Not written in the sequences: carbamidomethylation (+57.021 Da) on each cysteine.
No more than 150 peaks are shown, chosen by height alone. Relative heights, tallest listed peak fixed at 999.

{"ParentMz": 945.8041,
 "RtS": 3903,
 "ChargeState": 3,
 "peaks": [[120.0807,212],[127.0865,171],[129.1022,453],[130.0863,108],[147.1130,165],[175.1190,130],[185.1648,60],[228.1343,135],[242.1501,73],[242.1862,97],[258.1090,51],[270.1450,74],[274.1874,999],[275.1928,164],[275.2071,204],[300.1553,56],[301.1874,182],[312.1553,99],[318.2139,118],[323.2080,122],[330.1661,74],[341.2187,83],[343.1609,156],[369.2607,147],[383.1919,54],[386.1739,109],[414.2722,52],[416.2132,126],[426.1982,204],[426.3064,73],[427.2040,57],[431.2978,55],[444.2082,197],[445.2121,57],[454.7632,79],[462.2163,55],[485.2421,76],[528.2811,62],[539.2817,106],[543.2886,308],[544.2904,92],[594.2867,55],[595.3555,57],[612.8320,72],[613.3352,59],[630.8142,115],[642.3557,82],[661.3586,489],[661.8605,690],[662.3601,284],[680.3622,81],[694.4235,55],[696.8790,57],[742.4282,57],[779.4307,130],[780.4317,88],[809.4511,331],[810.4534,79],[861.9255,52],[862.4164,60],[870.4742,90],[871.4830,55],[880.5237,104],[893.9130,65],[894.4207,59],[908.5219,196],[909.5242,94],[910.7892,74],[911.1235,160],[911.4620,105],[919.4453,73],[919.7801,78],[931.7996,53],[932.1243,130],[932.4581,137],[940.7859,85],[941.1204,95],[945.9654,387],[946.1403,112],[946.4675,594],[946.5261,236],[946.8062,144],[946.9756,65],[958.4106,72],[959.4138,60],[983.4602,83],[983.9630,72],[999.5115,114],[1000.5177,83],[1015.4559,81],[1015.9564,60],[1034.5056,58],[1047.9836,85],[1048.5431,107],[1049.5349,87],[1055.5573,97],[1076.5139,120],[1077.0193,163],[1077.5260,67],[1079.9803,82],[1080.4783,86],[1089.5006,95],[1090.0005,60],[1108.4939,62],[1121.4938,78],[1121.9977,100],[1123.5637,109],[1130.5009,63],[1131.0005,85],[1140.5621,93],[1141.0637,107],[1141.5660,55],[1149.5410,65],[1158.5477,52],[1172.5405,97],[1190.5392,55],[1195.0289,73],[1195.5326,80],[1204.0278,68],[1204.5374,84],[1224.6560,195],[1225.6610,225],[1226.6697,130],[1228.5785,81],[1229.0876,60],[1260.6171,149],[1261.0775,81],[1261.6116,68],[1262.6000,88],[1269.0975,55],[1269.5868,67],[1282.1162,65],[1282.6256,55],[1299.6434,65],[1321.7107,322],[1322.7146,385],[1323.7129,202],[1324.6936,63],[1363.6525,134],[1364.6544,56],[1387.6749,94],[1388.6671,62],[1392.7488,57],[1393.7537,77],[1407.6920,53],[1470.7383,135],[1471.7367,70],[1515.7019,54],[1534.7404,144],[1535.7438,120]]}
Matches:
1. [+43.0058]-ALDTLKGDEEAGAEAPPKEEVVPGDVR | 99%
Calculated mass: 2834.3934 Da
Matched intensity: 37%
Bond coverage: 12 of 26
Taxon: Homo sapiens
Measured neutral mass: 2834.390 Da
Order taken from the database: A1-L2, L5-E14, P17-K18, E20-V21, P23-D25
Matched peaks:
- 175.12: y1
- 228.13: b2
- 258.11: internal-EAG
- 274.19: y2
- 275.19: y2 iso1
- 312.16: internal-LDT-18
- 323.21: internal-PPK
- 330.17: internal-LDT
- 343.16: b3
- 416.21: a4
- 426.20: b4-18
- 427.20: b4-18 iso1
- 444.21: b4
- 445.21: b4 iso1
- 539.28: b5-18
- 543.29: y5
- 544.29: y5 iso1
- 612.83: y11(2+)
- 613.34: y11(2+) iso1
- 642.36: y6
- 661.36: y12(2+)
- 661.86: y12(2+) iso1
- 662.36: y12(2+) iso2
- 680.36: internal-PPKEEV
- 696.88: y13(2+)
- 870.47: y8
- 871.48: y8 iso1
- 999.51: y9
- 1000.52: y9 iso1
- 1224.66: y11
- 1225.66: y11 iso1
- 1226.67: y11 iso2
- 1321.71: y12
- 1322.71: y12 iso1
- 1323.71: y12 iso2
- 1392.75: y13
- 1393.75: y13 iso1

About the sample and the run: Sample from Homo sapiens. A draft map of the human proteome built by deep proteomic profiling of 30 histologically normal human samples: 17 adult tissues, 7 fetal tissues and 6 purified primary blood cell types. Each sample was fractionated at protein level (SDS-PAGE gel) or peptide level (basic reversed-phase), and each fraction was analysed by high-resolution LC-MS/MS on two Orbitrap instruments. Conditions of this sample: clinical group: histologically normal; time: fetal; material: heart; extract: basic reversed-phase peptide fractionation; method: basic reversed-phase fractionation, LTQ Orbitrap Elite; fraction: 06. The protease used was trypsin. The data were collected using HCD fragmentation.